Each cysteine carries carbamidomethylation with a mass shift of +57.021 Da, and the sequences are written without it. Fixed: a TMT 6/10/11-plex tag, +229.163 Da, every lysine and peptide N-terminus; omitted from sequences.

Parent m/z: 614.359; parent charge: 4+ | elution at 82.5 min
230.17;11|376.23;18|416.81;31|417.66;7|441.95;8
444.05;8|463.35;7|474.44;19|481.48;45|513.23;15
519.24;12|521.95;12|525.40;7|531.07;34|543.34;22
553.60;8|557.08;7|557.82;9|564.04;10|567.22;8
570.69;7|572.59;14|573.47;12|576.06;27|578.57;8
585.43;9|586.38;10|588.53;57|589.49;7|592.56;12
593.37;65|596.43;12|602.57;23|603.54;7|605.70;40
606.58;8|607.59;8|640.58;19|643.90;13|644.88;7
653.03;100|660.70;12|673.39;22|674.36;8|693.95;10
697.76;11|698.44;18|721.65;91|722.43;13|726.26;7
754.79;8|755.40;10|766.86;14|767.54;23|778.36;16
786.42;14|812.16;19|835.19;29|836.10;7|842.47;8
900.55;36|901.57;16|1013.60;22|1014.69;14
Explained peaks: {"y1": 376.23, "y3^2+": 416.81, "y4^2+": 474.44, "y8^3+": 481.48, "y5^2+": 531.07, "y10^3+": 557.08, "b8^2+": 576.06, "y6^2+": 588.53, "b9^2+": 640.58, "y7^2+": 653.03, "b4": 673.39, "b4 iso1": 674.36, "b10^2+": 697.76, "y8^2+": 721.65, "b5": 786.42, "b12^2+": 812.16, "y10^2+": 835.19, "b6": 900.55, "b6 iso1": 901.57, "b7": 1013.60, "b7 iso1": 1014.69}
Top candidate: VENTLNIHEDLDKVK (firm, 99%)
PTMs: only the fixed ones; Elemental formula: C100[13C]12H187N24[15N]3O33; Explained intensity: 54%; Cleavages seen: 10 of 14; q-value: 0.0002; Protein match: Nuclear receptor coactivator 7 (NCOA7, Q8NI08); Location: 507-521

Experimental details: This sample is of Homo sapiens origin. Peptides were produced with trypsin as the protease. Fragment spectra were generated by CID and measured on Orbitrap Fusion Lumos. Fragment tolerance: 0.5 m/z.